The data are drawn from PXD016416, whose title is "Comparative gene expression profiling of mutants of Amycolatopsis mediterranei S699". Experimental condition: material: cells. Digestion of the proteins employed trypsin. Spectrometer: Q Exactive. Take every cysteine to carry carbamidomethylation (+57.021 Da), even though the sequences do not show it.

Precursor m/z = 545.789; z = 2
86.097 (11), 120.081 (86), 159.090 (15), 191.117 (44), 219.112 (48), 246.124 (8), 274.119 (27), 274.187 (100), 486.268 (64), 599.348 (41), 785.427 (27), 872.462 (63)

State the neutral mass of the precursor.
Neutral mass = 2 × (m/z − 1.00728) = 1089.563 Da.

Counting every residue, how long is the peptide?
Peptide length = 9 residues.

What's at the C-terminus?
Arginine (R).

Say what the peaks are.
274.187  y2+ +VR
486.268  y4+ +PD
599.348  y5+ +L
785.427  y6+ +W
872.462  y7+ +S
219.112  b2+ +FA
191.117  a2+
246.124  internal SW-CO
274.119  internal SW
86.097  imm. L/I
120.081  imm. F
159.090  imm. W

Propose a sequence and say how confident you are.
FASWLPDVR - 99%

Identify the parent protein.
Fructokinase (RAM_43265, A0A9R0P6G4), residues 178 to 186.

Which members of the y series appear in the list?
y2, y4, y5, y6 and y7.

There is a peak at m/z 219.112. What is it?
At m/z 219.112: b2+, corresponding to the first 2 residues (FA), charge 1+.